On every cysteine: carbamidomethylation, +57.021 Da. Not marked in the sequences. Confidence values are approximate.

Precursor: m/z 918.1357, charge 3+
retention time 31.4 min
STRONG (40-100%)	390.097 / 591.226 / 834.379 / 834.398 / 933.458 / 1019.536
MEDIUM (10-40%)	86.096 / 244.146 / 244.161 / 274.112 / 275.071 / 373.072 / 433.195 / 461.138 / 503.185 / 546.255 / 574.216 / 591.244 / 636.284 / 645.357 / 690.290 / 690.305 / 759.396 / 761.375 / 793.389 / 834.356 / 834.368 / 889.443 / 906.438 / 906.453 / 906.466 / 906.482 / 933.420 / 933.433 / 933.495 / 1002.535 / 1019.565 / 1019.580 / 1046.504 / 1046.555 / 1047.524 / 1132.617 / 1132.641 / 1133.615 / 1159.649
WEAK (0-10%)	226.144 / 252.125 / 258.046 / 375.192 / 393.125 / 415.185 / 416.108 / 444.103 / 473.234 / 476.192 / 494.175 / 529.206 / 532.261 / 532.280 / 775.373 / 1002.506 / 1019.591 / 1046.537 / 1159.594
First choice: LPATYVNFLLCNNALIVPTYNDPK via the M+2 peak
Est. probability: 70%
Also possible: LPATYVNFLLCNN(deam)ALIVPTYNDPK via the M+1 peak, probability 15%; LPATYVNFLLCN(deam)NALIVPTYNDPK via the M+1 peak, probability 10%
Deamidation and a 13C precursor both add about 1 Da.
What each peak is for the leading candidate: y2 +PK at 244.16; y4 +ND at 473.23; y5 +Y at 636.28; y7 +PT at 834.40; y8 +V at 933.46; y9 +I at 1046.56; y10 +L at 1159.65; b6 at 645.36; b7 +N at 759.40; b8 +F at 906.47; b9 +L at 1019.57; b10 +L at 1132.64; b8-NH3 at 889.44; b9-NH3 at 1002.54; internal PATYV at 532.28; internal PTYND at 591.24; immonium L/I at 86.10

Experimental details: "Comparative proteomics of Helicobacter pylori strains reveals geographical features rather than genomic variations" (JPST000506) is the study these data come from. Sample conditions: organism: Helicobacter pylori. Enzyme used for proteolysis: trypsin.